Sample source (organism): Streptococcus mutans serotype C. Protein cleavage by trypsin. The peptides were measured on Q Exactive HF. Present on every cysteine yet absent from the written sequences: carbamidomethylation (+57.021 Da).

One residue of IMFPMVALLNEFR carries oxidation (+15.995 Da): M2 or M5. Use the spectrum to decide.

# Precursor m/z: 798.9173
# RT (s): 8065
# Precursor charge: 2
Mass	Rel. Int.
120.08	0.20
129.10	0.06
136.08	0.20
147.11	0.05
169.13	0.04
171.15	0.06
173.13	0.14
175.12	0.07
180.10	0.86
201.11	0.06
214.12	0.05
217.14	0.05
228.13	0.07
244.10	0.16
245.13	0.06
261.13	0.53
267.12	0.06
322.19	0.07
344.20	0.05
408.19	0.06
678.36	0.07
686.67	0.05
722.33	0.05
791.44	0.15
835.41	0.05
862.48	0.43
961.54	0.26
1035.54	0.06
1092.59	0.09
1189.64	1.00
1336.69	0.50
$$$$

The site that agrees with b2 at 261.13, y10 at 1189.64 and y11 at 1336.69 is M2 and not M5. It sits on M2: IM(ox)FPMVALLNEFR.

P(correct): 0.99
Fragment matches:
120.08  imm. F
175.12  y1
228.13  internal LN
261.13  b2
322.19  y2
344.20  b3-CH4SO
408.19  b3
678.36  y5
791.44  y6
862.48  y7
961.54  y8
1092.59  y9
1189.64  y10
1336.69  y11